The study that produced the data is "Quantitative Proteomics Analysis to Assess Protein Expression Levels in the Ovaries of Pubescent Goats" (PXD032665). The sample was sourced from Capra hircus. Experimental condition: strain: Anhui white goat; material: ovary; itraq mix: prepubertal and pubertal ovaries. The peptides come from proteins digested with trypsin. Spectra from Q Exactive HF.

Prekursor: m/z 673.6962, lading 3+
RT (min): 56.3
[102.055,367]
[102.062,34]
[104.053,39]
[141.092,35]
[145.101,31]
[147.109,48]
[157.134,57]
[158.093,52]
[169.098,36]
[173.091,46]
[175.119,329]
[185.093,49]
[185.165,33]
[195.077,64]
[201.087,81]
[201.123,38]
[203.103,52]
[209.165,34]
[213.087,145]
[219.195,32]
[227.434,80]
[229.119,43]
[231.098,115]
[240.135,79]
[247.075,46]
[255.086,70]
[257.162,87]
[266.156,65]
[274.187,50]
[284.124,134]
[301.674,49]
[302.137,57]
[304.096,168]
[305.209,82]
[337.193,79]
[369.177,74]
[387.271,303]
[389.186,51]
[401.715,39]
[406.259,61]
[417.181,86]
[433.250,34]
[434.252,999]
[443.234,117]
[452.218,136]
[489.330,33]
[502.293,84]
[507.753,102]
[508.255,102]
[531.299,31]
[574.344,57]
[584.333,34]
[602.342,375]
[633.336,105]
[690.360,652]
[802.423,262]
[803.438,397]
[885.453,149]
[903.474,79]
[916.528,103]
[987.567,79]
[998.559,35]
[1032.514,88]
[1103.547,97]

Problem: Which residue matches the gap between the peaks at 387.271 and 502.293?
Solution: That is a gap of 115.022, so it matches aspartate (D) (residue mass 115.027).

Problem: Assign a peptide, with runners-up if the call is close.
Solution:
#1 [iTRAQ8plex]-EPAAETEALLGMDLVR (99%)

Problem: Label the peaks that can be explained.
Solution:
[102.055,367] immonium E
[102.062,34] n/a
[104.053,39] immonium M
[141.092,35] n/a
[145.101,31] n/a
[147.109,48] n/a
[157.134,57] n/a
[158.093,52] y1-NH3
[169.098,36] PA internal
[173.091,46] AE-CO internal
[175.119,329] y1
[185.093,49] n/a
[185.165,33] n/a
[195.077,64] n/a
[201.087,81] AE internal
[201.123,38] DL-CO internal
[203.103,52] ET-CO internal
[209.165,34] n/a
[213.087,145] ET-H2O internal
[219.195,32] n/a
[227.434,80] n/a
[229.119,43] DL internal
[231.098,115] ET internal
[240.135,79] PAA internal
[247.075,46] MD internal
[255.086,70] n/a
[257.162,87] y2-NH3
[266.156,65] n/a
[274.187,50] y2
[284.124,134] AET-H2O internal
[301.674,49] n/a
[302.137,57] AET internal
[304.096,168] GMD internal
[305.209,82] intact tag
[337.193,79] n/a
[369.177,74] PAAE internal
[387.271,303] y3
[389.186,51] n/a
[401.715,39] n/a
[406.259,61] a1
[417.181,86] LGMD internal
[433.250,34] n/a
[434.252,999] b1
[443.234,117] n/a
[452.218,136] n/a
[489.330,33] n/a
[502.293,84] y4
[507.753,102] n/a
[508.255,102] n/a
[531.299,31] b2
[574.344,57] a3
[584.333,34] b3-H2O
[602.342,375] b3
[633.336,105] y5
[690.360,652] y6
[802.423,262] b5
[803.438,397] y7
[885.453,149] b6-H2O
[903.474,79] b6
[916.528,103] y8
[987.567,79] y9
[998.559,35] n/a
[1032.514,88] b7
[1103.547,97] b8

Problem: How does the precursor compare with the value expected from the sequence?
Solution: By calculation the m/z is 673.6960, which means an error of +0.3 ppm.

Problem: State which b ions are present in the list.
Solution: b1, b2, b3, b5, b6, b7 and b8.

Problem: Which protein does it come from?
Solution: Secernin 1 (A0A8C2NF54), residues 109 to 124 (not unique: other genes encoding it, 4).